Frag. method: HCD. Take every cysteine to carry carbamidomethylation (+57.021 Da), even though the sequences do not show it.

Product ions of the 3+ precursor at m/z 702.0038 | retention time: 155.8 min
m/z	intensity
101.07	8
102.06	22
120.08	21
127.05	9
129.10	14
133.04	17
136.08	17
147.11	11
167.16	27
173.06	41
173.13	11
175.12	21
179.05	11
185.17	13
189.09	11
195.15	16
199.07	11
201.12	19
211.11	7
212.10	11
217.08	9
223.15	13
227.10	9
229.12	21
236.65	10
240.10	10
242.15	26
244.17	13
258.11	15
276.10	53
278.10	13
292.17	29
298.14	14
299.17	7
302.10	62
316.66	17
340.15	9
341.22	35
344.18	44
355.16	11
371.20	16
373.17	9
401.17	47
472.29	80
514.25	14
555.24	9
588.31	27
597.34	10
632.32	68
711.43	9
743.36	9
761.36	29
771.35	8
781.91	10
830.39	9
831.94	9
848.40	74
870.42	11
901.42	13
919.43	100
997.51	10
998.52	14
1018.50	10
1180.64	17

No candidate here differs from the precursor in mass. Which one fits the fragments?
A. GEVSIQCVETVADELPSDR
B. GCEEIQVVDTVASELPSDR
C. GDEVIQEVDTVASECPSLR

C; GDEVIQEVDTVASECPSLR. How many b and y ions match? 2 for A, 1 for B and 15 for C.

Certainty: 0.99
Ions assigned: 175.12 [y1], 472.29 [y4], 236.65 [y4(2+)], 632.32 [y5], 316.66 [y5(2+)], 761.36 [y6], 848.40 [y7], 919.43 [y8], 1018.50 [y9], 173.06 [b2], 302.10 [b3], 401.17 [b4], 514.25 [b5], 771.35 [b7], 870.42 [b8], 743.36 [y6-18], 830.39 [y7-18], 901.42 [y8-18], 373.17 [a4], 173.13 [int TV-28], 189.09 [int DT-28], 199.07 [int DT-18], 201.12 [int TV], 211.11 [int EV-18], 217.08 [int DT], 229.12 [int EV], 240.10 [int QE-18], 242.15 [int IQ], 258.11 [int QE], 341.22 [int VIQ], 371.20 [int IQE], 101.07 [immonium Q], 102.06 [immonium E], 133.04 [immonium C(cam)]